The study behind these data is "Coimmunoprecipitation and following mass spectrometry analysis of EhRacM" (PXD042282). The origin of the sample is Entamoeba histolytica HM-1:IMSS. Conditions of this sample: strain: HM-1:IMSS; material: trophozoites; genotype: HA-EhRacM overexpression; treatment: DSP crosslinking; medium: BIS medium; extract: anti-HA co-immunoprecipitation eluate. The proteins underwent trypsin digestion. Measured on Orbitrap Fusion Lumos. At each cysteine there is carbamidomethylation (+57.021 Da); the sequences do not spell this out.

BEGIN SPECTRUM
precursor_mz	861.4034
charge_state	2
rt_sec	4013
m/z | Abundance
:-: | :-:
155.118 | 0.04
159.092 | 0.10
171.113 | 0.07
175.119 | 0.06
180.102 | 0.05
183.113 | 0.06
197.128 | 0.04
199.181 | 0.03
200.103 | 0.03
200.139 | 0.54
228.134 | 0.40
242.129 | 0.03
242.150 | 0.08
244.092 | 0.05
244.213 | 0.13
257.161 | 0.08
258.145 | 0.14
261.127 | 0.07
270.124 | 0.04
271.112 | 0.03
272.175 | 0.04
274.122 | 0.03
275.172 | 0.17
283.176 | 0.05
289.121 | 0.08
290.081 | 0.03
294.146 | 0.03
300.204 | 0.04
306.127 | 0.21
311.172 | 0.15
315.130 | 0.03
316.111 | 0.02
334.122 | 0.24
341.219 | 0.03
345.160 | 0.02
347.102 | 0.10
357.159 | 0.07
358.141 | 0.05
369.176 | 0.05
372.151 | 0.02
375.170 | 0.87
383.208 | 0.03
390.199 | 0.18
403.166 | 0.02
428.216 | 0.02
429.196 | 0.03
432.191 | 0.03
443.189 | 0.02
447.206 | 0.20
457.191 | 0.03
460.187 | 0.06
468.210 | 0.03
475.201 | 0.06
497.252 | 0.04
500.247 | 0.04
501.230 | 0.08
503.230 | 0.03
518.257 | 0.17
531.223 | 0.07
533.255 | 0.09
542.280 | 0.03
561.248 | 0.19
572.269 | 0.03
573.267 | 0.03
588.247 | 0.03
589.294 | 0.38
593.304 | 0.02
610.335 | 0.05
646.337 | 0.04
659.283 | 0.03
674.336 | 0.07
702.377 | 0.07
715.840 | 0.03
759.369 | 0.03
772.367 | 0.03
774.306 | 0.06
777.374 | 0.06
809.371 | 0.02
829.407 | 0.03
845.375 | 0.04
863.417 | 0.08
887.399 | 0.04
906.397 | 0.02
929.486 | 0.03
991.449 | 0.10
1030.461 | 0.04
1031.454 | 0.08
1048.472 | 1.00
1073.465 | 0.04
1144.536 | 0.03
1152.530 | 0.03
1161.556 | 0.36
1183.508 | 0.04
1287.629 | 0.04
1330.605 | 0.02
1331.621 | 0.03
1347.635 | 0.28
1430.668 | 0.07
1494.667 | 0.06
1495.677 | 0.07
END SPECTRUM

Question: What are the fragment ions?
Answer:
mz,ion
1048.472,y9
375.170,b3
200.139,a2
228.134,b2
589.294,y5
1161.556,y10
1347.635,y11
334.122,int M[Oxidation]W
306.127,int M[Oxidation]W-CO
447.206,int IM[Oxidation]W
561.248,b4
390.199,y3
518.257,y4
275.172,y2
311.172,b3-CH4SO
258.145,y2-NH3
347.102,int GEC
991.449,y8
159.092,immonium W
533.255,a4
501.230,y4-NH3
257.161,y2-H2O
1031.454,y9-NH3
171.113,int IG
261.127,int IM[Oxidation]
1495.677,y12 isotope
1430.668,y12-CH4SO
702.377,y6
357.159,b3-H2O
674.336,b5
460.187,int IGEC
1494.667,y12
358.141,b3-NH3
610.335,b5-CH4SO
244.092,int QD
500.247,y4-H2O
497.252,b4-CH4SO
1030.461,y9-H2O
646.337,a5
845.375,y7-NH3
290.081,int EC
274.122,int CI
829.407,precursor-CH4SO++
315.130,int AQD
1144.536,y10-NH3
572.269,y5-NH3
200.103,int AQ
443.189,int AQDQ
1330.605,y11-NH3
345.160,int CIA
428.216,int IAQD
372.151,int QDQ
403.166,int ECI

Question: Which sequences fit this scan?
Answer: NIM[Oxidation]WIGECIAQDQK
Confidence: near certain

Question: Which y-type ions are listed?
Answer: y2, y3, y4, y5, y6, y8, y9, y10, y11 and y12.

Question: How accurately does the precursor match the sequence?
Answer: Against the calculated m/z of 861.4029, the error is +0.6 ppm.